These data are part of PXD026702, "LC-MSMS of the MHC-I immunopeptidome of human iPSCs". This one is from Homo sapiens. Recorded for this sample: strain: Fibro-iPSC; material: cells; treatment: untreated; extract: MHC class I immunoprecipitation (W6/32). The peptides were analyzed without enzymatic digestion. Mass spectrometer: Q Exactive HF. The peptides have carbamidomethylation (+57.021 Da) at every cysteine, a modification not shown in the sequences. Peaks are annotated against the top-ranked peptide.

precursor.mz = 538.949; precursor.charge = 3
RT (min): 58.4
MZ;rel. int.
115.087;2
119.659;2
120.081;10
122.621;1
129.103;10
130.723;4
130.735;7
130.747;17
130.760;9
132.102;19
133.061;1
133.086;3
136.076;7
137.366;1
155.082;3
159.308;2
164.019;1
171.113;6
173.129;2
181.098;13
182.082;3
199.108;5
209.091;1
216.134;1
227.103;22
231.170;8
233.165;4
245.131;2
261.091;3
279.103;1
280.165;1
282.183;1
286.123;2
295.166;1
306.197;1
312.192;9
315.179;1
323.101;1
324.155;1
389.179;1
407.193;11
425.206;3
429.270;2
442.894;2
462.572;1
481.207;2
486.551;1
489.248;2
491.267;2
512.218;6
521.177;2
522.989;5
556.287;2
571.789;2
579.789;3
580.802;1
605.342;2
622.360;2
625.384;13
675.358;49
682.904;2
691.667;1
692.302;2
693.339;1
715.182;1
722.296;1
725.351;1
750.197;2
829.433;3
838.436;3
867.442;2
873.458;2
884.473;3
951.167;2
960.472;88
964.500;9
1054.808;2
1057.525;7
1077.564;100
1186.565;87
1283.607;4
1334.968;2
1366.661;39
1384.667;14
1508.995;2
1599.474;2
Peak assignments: 960.472 b9, 1186.565 b11, 675.358 b6, 1366.661 b13-H2O, 227.103 internal PE, 132.102 y1, 1384.667 b13, 181.098 internal PT-H2O, 120.081 immonium F, 231.170 y2, 1057.525 b10, 512.218 internal PGMPE, 171.113 internal PT-CO, 199.108 internal PT, 155.082 internal PG, 425.206 internal PEPT, 829.433 b8, 286.123 internal PGM, 429.270 y4, 324.155 internal PEP, 209.091 internal PE-H2O
Best match: FKRGADPGMPEPTVL
Posterior probability: 0.99
Mods: none
Cleavages seen: 7 of 14
Measured neutral mass: 1613.825 Da
Residues whose order the peaks leave open: F1-D6, P7-G8, P12-T13